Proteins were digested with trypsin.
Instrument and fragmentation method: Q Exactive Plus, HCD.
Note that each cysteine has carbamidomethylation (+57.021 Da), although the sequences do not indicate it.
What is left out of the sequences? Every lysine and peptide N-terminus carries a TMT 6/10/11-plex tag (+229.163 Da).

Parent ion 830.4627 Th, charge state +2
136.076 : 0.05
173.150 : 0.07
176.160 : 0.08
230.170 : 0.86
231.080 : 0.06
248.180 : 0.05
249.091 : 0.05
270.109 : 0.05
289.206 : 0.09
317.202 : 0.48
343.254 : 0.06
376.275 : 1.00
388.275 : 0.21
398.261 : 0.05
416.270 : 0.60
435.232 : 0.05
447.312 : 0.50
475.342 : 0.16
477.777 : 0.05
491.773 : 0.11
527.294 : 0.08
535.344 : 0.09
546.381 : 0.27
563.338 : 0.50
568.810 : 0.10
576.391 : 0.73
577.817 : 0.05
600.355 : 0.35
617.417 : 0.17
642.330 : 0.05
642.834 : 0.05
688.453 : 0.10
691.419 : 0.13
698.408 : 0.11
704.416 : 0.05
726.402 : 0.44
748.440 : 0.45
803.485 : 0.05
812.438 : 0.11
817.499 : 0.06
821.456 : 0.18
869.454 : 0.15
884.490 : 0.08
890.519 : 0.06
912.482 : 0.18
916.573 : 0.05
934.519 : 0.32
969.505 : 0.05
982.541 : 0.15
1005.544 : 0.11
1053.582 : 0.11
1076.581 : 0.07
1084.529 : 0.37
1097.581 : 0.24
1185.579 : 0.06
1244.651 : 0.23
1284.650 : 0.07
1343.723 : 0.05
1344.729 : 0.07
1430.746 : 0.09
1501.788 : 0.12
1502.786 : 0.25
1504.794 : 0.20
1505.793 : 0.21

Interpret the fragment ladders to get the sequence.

A neutral mass of 1658.911 Da follows from the precursor at m/z 830.4627 with charge 2+.

The y ladder begins at 19.018 (water plus a proton) and is read from the C-terminus:
y1 376.275: +357.257 = K(+229.16)
y2 475.342: +99.067 = V
y3 576.391: +101.049 = T
y4 691.419: +115.028 = D
y5 748.440: +57.021 = G
y6 934.519: +186.079 = W
y7 1097.581: +163.062 = Y
y8 1244.651: +147.070 = F
y9 1343.723: +99.072 = V
Whole peptide (MH+) minus the last y ion: 316.20 = S with the terminal +229.16

Reading the b ions from the N-terminus, with a proton (1.007) as the start:
b1 317.202: +316.195 = S with the terminal +229.16
b2 416.270: +99.068 = V
b3 563.338: +147.068 = F
b4 726.402: +163.064 = Y
b5 912.482: +186.080 = W
b6 969.505: +57.023 = G
b7 1084.529: +115.024 = D
b8 1185.579: +101.050 = T
b9 1284.650: +99.071 = V
From the end of the b ladder to the whole peptide (MH+, less water): 357.26 = K(+229.16)

The spectrum is assigned to SVFYWGDTVK, calculated mass 1658.907 Da.

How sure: 99%
Fragment assignments:
* 136.076 = immonium Y
* 230.170 = cleaved tag
* 289.206 = a1
* 317.202 = b1
* 376.275 = y1
* 388.275 = a2
* 398.261 = b2-H2O
* 416.270 = b2
* 475.342 = y2
* 535.344 = a3
* 563.338 = b3
* 576.391 = y3
* 691.419 = y4
* 698.408 = a4
* 726.402 = b4
* 748.440 = y5
* 821.456 = precursor-H2O++
* 884.490 = a5
* 912.482 = b5
* 934.519 = y6
* 969.505 = b6
* 1084.529 = b7
* 1097.581 = y7
* 1185.579 = b8
* 1244.651 = y8
* 1284.650 = b9
* 1343.723 = y9
* 1344.729 = y9 iso1